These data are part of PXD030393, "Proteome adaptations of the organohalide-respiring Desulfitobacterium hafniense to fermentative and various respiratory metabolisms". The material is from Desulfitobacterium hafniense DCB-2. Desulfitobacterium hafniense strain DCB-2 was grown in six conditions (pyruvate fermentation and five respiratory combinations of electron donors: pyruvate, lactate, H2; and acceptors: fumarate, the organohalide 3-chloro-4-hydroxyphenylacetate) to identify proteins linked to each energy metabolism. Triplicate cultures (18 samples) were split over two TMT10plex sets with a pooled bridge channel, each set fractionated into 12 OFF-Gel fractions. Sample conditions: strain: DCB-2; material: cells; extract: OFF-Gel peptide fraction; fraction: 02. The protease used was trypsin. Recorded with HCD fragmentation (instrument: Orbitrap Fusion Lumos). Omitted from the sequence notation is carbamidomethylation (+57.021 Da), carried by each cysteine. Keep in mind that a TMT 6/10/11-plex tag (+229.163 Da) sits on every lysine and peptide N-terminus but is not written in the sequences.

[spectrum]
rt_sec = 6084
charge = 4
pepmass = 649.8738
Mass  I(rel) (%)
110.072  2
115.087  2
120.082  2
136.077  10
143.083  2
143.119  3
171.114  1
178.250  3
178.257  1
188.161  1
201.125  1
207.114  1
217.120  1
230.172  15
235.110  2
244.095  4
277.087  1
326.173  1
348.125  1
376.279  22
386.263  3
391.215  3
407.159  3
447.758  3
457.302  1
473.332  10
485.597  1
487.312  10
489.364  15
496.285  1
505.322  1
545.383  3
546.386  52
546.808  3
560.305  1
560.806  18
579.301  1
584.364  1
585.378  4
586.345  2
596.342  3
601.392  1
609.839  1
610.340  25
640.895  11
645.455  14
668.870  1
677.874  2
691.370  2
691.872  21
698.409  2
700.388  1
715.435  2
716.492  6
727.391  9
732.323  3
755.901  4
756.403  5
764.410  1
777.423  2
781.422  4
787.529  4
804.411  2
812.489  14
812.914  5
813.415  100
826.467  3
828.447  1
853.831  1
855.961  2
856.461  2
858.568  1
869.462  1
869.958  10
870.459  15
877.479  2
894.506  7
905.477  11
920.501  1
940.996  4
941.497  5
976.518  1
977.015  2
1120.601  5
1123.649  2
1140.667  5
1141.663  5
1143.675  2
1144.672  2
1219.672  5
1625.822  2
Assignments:
* 376.28 = y1 +K
* 489.36 = y2 +L
* 546.39 = y3 +G
* 645.46 = y4 +V
* 716.49 = y5 +A
* 787.53 = y6 +A
* 858.57 = y7 +A
* 781.42 = b4
* 391.22 = b4++
* 894.51 = b5 +I
* 447.76 = b5++
* 496.29 = b6++ +P
* 1120.60 = b7 +E
* 560.81 = b7++
* 1219.67 = b8 +V
* 610.34 = b8++
* 691.87 = b9++ +Y
* 727.39 = b10++ +A
* 755.90 = b11++ +G
* 1625.82 = b12 +D
* 813.42 = b12++
* 869.96 = b13++ +I
* 905.48 = b14++ +A
* 941.00 = b15++ +A
* 976.52 = b16++ +A
* 505.32 = b2-H2O
* 877.48 = b5-NH3
* 804.41 = b12-H2O++
* 115.09 = int(AA-CO)
* 143.08 = int(AA)
* 143.12 = int(AV-CO)
* 171.11 = int(AV)
* 207.11 = int(YA-CO)
* 235.11 = int(YA)
* 244.10 = int(AGD)
* 326.17 = int(PEV)
* 407.16 = int(YAGD)
* 110.07 = imm(H)
* 136.08 = imm(Y)
* 230.17 = tag ion
* 756.40 = b11++ isotope
* 870.46 = b13++ isotope
* 941.50 = b15++ isotope
* 977.02 = b16++ isotope
Best match: HREEIPEVYAGDIAAAVGLK 99%
Chemical formula: C111[13C]8H192N28[15N]2O34 | Theoretical neutral mass: 2595.4426 Da | Precursor error: +9.0 ppm | Intensity explained: 76% | Backbone bonds with an ion: 16 of 19 | Protein: Elongation factor G (fusA, B8G1W3) | Measured neutral mass: 2595.466 Da | Cleavage: one end was not made by the enzyme